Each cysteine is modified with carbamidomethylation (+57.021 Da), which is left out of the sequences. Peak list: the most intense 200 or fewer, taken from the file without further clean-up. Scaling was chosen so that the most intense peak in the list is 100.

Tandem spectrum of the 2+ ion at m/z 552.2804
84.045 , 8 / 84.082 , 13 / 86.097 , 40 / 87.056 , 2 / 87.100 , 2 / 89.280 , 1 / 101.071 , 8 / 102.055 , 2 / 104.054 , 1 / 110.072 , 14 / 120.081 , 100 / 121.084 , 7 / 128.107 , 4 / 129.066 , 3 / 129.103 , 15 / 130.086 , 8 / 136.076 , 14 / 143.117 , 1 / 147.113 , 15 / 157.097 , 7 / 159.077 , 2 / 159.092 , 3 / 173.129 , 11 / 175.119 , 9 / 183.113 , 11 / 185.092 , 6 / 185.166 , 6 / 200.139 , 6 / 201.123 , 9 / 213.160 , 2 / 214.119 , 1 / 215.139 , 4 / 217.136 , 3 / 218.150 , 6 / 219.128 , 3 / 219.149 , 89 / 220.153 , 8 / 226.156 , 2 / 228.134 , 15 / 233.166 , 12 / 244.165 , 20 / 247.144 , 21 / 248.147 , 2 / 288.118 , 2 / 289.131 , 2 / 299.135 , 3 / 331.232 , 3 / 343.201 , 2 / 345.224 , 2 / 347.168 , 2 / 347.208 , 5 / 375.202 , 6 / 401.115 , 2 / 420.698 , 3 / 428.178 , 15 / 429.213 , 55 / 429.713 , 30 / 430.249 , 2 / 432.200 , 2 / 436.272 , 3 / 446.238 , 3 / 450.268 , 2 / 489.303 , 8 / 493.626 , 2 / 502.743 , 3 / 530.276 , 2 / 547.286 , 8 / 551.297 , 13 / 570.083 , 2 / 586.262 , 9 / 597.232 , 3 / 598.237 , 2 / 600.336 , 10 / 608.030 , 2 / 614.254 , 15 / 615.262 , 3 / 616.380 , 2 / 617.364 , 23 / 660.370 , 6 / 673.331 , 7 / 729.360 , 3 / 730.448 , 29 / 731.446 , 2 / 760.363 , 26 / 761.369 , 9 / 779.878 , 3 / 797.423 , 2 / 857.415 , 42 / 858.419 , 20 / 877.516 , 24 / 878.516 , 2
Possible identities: {"VFPSNEWPK": "near certain, 99%"}
Mods: none; Precursor mass error: +1.4 ppm; Intensity explained: 60%; Backbone bonds with an ion: 7 of 8; Order not shown by the fragments: N5-E6
Annotation: 120.081 -> imm(F), 219.149 -> a2, 429.213 -> y7 2+, 857.415 -> y7, 429.713 -> y7 2+ iso1, 760.363 -> y6, 247.144 -> b2, 858.419 -> y7 iso1, 244.165 -> y2, 129.103 -> y1-H2O, 147.113 -> y1, 428.178 -> internal-PSNE, 614.254 -> internal-PSNEW, 84.082 -> imm(K-NH3), 761.369 -> y6 iso1, 130.086 -> y1-NH3, 84.045 -> imm(E-H2O), 220.153 -> a2 iso1, 157.097 -> internal-PS-CO, 121.084 -> imm(F) iso1, 673.331 -> y5, 185.092 -> internal-PS, 299.135 -> internal-PSN, 502.743 -> y8 2+, 615.262 -> internal-PSNEW iso1, 159.092 -> imm(W), 420.698 -> y7-NH3 2+, 248.147 -> b2 iso1, 102.055 -> imm(E), 430.249 -> y3, 87.056 -> imm(N), 226.156 -> y2-H2O
Probably mixed in: GAVFIQASLAK, 2+, precursor 552.82. Ions: 129.066 -> b2, 218.150 -> y2, 228.134 -> b3, 331.232 -> y3, 375.202 -> b4, 489.303 -> y5, 617.364 -> y6, 730.448 -> y7, 877.516 -> y8

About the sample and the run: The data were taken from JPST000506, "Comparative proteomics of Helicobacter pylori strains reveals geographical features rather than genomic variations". The digest was prepared with trypsin.